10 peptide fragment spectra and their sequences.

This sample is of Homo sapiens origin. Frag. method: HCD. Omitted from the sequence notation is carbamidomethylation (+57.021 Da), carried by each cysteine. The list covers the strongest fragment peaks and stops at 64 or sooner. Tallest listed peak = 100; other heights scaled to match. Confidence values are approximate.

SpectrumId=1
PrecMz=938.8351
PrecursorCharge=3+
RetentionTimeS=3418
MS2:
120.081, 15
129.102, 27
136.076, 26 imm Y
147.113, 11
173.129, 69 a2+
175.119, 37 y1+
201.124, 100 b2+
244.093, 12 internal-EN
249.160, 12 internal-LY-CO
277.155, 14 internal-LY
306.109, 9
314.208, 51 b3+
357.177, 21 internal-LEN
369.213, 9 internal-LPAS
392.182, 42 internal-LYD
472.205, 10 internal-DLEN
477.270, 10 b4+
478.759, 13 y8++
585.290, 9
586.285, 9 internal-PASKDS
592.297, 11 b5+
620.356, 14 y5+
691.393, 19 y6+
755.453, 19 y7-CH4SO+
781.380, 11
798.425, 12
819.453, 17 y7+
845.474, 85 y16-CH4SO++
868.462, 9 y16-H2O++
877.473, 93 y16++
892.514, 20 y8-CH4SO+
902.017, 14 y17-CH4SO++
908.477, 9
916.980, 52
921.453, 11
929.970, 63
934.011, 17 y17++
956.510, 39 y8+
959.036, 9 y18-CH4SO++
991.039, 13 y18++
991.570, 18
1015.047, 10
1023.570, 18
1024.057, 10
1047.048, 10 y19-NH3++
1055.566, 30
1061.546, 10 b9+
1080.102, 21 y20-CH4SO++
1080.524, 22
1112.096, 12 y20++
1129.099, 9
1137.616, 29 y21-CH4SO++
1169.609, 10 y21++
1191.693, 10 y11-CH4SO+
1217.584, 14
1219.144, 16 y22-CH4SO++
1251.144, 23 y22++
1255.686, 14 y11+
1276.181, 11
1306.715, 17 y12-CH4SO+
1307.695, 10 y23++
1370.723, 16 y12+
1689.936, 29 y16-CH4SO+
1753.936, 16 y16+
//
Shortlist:
  SLLYDLENLPASKDSIVHQAGM(+15.99)LKR, confident

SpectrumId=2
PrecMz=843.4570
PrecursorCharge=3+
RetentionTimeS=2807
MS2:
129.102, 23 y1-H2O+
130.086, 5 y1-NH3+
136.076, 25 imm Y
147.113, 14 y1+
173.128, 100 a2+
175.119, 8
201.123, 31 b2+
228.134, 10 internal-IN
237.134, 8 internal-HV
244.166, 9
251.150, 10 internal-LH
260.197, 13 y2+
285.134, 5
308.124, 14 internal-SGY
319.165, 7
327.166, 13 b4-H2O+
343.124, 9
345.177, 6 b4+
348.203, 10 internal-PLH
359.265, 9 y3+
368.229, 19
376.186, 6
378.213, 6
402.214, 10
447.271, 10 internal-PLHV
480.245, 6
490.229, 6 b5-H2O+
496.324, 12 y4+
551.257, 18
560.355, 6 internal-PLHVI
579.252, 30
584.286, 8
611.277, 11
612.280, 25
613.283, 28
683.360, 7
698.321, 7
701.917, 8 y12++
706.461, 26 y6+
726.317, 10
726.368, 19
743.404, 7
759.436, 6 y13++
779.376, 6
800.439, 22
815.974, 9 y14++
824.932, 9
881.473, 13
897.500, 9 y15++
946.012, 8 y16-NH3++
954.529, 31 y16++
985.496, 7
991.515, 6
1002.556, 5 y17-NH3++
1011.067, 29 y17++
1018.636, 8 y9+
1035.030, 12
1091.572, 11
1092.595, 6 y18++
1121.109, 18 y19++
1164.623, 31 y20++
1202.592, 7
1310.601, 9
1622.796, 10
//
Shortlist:
  SLSGYINYLDRNNPSKPLHVIK, confident

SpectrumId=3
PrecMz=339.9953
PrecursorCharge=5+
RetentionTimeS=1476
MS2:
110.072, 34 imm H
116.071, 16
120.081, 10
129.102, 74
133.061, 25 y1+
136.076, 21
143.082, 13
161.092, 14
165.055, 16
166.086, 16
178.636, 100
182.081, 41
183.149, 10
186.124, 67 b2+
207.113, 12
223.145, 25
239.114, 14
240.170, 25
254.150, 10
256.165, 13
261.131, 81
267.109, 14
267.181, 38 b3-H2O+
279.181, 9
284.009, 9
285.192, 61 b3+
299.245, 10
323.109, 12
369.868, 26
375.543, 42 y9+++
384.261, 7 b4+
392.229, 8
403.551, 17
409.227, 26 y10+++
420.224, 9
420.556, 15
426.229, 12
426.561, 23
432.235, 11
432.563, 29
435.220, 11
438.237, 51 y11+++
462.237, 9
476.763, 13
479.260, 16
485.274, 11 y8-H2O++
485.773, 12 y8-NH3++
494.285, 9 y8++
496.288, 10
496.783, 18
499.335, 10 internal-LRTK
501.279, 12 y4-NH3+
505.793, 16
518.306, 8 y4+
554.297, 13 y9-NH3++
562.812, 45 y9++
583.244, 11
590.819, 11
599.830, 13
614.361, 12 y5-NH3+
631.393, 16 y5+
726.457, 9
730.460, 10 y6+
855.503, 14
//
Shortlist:
  GKVVSTHEQVLRTKN, confident

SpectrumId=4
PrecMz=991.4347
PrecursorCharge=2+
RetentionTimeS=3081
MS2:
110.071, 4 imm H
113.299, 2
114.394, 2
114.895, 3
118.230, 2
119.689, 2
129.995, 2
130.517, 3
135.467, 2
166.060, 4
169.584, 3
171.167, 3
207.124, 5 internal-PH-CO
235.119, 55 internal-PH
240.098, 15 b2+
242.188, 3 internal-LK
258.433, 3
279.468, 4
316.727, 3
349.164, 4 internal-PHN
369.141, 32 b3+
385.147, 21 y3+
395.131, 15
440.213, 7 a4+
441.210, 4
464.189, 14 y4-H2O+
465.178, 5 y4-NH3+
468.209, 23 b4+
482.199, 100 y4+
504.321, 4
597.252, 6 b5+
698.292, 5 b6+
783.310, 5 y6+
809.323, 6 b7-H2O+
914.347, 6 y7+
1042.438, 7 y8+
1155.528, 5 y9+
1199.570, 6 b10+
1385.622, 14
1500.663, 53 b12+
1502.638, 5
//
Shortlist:
  (-17.03)-QQEVETELKMWDPHND, confident

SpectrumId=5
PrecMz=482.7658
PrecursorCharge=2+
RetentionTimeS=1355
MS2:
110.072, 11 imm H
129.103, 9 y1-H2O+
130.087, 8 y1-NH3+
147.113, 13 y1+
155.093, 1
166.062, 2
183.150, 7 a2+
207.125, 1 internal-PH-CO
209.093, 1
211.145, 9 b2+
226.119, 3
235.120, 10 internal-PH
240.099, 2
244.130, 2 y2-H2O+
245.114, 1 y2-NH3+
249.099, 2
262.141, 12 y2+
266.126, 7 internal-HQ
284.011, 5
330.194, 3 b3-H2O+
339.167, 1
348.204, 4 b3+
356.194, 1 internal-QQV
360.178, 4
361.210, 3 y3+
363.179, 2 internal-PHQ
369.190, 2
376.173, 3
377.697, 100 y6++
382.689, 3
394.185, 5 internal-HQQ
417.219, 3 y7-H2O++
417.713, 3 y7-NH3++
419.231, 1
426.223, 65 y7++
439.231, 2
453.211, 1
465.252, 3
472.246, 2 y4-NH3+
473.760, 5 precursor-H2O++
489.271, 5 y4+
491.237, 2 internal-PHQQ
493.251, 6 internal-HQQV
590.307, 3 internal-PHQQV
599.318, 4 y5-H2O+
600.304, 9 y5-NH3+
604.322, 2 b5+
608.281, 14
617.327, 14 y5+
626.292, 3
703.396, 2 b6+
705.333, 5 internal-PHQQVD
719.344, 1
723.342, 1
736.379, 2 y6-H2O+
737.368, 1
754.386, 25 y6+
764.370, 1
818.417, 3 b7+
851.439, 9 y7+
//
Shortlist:
  LPHQQVDK, confident

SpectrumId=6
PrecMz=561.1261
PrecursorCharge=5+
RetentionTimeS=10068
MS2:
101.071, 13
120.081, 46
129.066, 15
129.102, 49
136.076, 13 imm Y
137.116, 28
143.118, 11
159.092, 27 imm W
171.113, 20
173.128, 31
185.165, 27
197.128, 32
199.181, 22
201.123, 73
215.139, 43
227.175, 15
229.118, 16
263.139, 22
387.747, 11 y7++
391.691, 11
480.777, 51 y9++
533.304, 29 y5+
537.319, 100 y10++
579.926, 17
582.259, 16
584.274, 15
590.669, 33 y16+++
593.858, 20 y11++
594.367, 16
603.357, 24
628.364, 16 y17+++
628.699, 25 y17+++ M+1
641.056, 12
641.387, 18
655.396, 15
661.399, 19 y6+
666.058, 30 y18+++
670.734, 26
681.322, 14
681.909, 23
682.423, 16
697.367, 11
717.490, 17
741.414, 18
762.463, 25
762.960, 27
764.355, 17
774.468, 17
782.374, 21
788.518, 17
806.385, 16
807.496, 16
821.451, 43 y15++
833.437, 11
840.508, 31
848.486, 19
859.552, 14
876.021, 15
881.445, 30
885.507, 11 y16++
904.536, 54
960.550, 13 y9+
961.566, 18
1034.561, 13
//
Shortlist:
  (+43.01)-YKTKEILLKGPDWILGEIKTSGLR, fairly confident

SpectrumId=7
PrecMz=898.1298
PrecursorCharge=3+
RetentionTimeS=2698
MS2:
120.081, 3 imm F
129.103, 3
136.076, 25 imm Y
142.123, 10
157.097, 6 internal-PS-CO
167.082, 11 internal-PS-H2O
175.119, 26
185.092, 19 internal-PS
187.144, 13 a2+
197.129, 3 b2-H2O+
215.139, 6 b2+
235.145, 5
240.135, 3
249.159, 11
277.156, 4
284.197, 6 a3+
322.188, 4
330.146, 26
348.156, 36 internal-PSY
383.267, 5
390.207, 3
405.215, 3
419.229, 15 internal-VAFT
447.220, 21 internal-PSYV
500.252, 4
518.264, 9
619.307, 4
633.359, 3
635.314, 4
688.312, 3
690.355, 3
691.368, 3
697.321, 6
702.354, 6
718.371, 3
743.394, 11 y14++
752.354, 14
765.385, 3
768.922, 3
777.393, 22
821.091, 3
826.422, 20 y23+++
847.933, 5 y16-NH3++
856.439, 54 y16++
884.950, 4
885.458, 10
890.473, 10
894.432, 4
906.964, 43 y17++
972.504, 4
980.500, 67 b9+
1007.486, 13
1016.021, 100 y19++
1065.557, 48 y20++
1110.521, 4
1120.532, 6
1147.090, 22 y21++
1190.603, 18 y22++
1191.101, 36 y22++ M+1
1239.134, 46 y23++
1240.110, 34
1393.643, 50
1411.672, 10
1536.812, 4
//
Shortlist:
  ITPSYVAFTPEGERLIGDAAKNQLT at M+1, fairly confident

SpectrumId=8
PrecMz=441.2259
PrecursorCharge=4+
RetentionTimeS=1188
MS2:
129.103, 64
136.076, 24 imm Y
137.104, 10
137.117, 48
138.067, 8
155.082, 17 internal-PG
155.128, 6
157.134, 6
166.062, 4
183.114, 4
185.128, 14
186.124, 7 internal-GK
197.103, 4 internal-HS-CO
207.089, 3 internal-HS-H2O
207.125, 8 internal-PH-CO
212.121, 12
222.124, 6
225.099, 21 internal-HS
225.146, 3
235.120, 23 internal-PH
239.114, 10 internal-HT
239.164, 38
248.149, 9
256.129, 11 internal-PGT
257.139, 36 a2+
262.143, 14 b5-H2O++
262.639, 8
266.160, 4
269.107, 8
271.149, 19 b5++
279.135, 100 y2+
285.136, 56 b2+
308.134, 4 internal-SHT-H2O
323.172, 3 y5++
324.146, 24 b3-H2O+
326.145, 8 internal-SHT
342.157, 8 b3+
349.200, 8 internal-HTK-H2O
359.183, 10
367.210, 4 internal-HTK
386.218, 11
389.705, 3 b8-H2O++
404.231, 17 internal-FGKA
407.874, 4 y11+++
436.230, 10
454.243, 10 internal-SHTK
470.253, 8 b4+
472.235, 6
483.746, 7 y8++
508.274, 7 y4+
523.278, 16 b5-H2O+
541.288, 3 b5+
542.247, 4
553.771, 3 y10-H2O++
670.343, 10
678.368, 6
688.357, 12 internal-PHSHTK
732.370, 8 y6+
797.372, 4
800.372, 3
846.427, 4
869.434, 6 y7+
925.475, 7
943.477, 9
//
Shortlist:
  HFGKAPGTPHSHTKPY, confident

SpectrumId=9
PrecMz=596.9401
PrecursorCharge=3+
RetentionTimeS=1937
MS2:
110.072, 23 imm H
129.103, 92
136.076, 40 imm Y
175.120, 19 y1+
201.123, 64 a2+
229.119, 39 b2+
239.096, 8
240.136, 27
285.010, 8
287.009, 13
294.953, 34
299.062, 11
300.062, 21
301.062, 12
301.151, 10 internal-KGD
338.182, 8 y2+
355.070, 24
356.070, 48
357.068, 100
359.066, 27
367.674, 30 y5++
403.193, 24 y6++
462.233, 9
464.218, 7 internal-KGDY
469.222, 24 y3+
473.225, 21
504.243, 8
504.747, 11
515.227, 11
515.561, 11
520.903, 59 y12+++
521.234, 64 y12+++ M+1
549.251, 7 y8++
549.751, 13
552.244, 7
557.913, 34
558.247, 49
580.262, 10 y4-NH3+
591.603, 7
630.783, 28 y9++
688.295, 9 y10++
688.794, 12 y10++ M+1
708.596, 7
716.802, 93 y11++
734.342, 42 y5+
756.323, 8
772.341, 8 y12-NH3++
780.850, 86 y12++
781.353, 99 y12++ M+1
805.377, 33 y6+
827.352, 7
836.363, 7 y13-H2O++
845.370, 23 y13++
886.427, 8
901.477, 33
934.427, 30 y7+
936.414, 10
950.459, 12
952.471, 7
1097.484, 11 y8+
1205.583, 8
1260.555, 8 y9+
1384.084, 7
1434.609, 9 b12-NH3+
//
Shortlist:
  VEKGDYYEAHQMYR, confident

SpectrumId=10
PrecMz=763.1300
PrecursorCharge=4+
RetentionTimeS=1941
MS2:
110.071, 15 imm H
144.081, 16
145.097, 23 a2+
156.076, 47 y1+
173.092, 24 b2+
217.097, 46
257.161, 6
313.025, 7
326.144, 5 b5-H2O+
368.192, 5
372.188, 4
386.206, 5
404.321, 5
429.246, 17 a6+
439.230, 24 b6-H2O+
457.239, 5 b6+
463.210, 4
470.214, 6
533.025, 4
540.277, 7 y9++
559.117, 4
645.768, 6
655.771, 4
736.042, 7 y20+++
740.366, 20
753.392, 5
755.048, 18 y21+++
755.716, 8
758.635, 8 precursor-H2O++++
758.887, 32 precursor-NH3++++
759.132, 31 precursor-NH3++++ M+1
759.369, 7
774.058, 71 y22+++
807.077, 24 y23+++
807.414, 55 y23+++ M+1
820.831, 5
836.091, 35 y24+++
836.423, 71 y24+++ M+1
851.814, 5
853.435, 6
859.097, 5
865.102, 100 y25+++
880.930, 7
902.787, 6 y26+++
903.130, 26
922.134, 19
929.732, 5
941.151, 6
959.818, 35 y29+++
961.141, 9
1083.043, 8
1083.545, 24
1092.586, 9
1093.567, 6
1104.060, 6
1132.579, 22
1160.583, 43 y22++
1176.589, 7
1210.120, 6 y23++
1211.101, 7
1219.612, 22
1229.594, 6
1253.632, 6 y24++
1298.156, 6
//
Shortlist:
  ATGGGLSSVGGGSSTIKYTTTSSSSRKSYKH, fairly confident